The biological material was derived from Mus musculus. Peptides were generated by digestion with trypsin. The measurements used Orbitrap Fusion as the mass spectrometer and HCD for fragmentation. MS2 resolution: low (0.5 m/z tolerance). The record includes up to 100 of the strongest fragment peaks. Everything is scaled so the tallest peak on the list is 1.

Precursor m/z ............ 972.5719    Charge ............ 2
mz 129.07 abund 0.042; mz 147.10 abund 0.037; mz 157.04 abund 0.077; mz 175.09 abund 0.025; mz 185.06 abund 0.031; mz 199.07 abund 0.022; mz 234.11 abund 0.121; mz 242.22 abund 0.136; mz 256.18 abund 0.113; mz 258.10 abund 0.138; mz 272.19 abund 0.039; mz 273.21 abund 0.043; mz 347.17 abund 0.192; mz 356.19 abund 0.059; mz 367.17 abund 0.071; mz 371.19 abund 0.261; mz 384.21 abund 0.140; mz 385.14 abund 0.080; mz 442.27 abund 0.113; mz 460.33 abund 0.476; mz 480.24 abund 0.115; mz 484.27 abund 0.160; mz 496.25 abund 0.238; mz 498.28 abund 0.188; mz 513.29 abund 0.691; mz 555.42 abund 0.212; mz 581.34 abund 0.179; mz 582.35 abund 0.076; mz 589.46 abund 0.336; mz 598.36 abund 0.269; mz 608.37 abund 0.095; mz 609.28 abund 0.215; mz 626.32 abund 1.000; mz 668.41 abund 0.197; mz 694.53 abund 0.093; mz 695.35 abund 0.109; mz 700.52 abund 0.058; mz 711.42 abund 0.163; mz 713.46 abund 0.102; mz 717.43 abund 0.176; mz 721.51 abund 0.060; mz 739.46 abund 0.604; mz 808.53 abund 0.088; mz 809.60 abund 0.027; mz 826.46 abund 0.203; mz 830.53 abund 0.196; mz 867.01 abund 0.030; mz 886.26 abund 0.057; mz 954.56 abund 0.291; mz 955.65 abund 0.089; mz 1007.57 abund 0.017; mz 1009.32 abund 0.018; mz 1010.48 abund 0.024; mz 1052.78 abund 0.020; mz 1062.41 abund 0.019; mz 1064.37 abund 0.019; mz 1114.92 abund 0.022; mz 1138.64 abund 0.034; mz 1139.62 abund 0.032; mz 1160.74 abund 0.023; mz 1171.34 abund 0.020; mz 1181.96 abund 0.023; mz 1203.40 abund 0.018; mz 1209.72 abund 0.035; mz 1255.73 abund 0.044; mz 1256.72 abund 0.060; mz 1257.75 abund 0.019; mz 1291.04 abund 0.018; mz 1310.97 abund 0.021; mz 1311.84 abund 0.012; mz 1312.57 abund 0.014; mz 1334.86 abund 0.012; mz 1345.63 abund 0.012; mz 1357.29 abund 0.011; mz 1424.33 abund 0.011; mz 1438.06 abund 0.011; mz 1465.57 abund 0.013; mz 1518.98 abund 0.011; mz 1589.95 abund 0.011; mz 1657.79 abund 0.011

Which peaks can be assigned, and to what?
175.09  y1 +R
272.19  y2 +P
513.29  y5 +GSP
711.42  y7 +TP
589.46  y12²⁺
258.10  b2 +RT
371.19  b3 +L
1334.86  b13
157.04  y1-H2O
496.25  y5-NH3
1160.74  y12-NH3
1256.72  y13-H2O
129.07  a1
442.27  a4
555.42  a5
739.46  a7

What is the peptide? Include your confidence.
RTLVLSPVAAPKTPGSPPR [probable, 95%]

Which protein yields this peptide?
Squalene synthase (Fdft1, A0A571BEK9), residues 15 to 33.

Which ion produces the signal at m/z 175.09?
The peak at m/z 175.09 is assigned to y1, which represents the last residue (R), charge 1+.

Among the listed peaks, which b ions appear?
b2, b3 and b13.